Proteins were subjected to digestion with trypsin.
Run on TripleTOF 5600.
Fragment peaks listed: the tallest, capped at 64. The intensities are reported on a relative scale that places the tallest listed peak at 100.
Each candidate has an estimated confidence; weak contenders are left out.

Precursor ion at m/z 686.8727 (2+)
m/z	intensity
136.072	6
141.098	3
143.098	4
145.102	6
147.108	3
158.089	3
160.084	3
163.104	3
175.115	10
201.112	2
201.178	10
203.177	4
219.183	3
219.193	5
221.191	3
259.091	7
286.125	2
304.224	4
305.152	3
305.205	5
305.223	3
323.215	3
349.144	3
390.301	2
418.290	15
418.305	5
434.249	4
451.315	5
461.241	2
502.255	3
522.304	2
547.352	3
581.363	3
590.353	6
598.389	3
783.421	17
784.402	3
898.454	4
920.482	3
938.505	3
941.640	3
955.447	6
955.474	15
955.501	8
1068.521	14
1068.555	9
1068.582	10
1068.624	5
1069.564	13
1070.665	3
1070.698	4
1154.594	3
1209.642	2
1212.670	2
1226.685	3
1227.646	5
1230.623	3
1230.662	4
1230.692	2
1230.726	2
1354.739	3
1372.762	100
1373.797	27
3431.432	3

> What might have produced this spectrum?
[+304.2054]-LGDFNSLFR
Assignment confidence: 99%
Other candidates: none found

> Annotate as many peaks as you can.
390.301 [a1] | 418.305 [b1] | 522.304 [y4] | 590.353 [b3] | 783.421 [y6] | 898.454 [y7] | 920.482 [b6-H2O] | 938.505 [b6] | 955.474 [y8] | 1372.762 [precursor]

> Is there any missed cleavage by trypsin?
No, none.

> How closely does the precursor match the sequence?
That is an error of -10.6 ppm, since the calculated m/z is 686.8800.